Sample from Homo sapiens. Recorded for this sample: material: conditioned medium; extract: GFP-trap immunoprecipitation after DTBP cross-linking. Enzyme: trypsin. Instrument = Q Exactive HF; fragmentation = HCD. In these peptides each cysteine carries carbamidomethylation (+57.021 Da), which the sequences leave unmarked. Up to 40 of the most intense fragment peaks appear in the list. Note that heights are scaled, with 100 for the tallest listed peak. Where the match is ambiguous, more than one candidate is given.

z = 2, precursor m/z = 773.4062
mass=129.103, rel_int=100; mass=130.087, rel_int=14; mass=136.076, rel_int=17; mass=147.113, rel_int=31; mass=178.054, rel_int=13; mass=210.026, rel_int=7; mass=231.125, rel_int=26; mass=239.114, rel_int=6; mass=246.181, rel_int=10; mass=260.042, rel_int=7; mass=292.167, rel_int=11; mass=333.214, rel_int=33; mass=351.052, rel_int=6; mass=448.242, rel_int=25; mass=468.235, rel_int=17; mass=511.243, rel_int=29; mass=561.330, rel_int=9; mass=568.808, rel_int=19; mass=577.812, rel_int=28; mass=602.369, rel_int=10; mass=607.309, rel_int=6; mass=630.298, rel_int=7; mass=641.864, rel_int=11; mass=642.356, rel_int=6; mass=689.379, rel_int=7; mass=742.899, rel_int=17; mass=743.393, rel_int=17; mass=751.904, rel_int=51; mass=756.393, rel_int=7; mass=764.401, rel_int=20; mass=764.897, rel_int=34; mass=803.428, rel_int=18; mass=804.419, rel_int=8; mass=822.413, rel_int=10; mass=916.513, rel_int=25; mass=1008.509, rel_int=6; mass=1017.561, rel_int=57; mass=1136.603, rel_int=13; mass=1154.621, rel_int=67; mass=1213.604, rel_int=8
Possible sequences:
* [Carbamyl]-GYKHTLNQIDSVK | 80%
Measured neutral mass: 1544.798 Da
Assigned peaks: 129.103 is y1-H2O, 130.087 is y1-NH3, 136.076 is Imm-Y, 147.113 is y1, 239.114 is internal HT, 246.181 is y2, 292.167 is internal YK, 333.214 is y3, 448.242 is y4, 511.243 is b4-H2O, 561.330 is y5, 568.808 is y10-H2O²⁺, 577.812 is y10²⁺, 607.309 is b10²⁺, 630.298 is b5, 641.864 is y11²⁺, 689.379 is y6, 743.393 is b6, 764.401 is parent-H2O²⁺, 764.897 is parent-NH3²⁺, 803.428 is y7, 916.513 is y8, 1017.561 is y9, 1136.603 is y10-H2O, 1154.621 is y10, 1213.604 is b10